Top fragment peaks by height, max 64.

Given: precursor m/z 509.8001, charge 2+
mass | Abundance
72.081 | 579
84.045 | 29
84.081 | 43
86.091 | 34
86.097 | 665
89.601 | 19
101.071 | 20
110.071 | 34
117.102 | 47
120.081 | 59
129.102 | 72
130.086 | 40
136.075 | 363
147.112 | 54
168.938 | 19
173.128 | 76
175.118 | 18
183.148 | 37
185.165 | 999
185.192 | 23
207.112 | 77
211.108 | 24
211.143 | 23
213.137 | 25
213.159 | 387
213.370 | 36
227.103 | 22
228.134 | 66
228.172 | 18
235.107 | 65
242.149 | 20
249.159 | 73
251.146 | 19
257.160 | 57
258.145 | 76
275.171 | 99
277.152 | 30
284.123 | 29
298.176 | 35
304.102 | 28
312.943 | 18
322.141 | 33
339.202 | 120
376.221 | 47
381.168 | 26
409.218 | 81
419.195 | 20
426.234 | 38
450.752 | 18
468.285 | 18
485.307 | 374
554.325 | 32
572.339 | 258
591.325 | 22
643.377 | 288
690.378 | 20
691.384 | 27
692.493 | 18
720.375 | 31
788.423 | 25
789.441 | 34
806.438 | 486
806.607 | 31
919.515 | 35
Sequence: VLYASPLQK
Estimated confidence: 99%
Chemical formula: C48H79N11O13
Explained intensity: 86%
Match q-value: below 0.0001
Neutral mass: 1017.586 Da
Order not shown by the fragments: P6-L7
Peak identities: y1 at 147.112, y2 at 275.171, y4 at 485.307, y5 at 572.339, y6 at 643.377, y7 at 806.438, y8 at 919.515, b2 at 213.159, b3 at 376.221, y1-H2O at 129.102, y1-NH3 at 130.086, y2-H2O at 257.160, y2-NH3 at 258.145, y4-NH3 at 468.285, y5-H2O at 554.325, y7-H2O at 788.423, a2 at 185.165, internal-PL-CO at 183.148, internal-YA-CO at 207.112, internal-PL at 211.143, internal-YA at 235.107, internal-LQ at 242.149, internal-LY-CO at 249.159, internal-LY at 277.152, internal-SPL at 298.176, internal-YAS at 322.141, internal-PLQ at 339.202, internal-SPLQ at 426.234, imm V at 72.081, imm Q-NH3 at 84.045, imm K-NH3 at 84.081, imm L/I at 86.097, imm Q at 101.071, imm Y at 136.075

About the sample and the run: Sample origin: Maribacter sp. MAR_2009_72. Experimental condition: strain: MAR_2009_72 (DSM 29384); material: cells; medium: HaHa_100V with 0.3 g/L casamino acids; treatment: galactose; dose: 2 g/L; time: harvest at OD600 0.25. For digestion, trypsin was used. Which instrument and fragmentation? Q Exactive HF and HCD.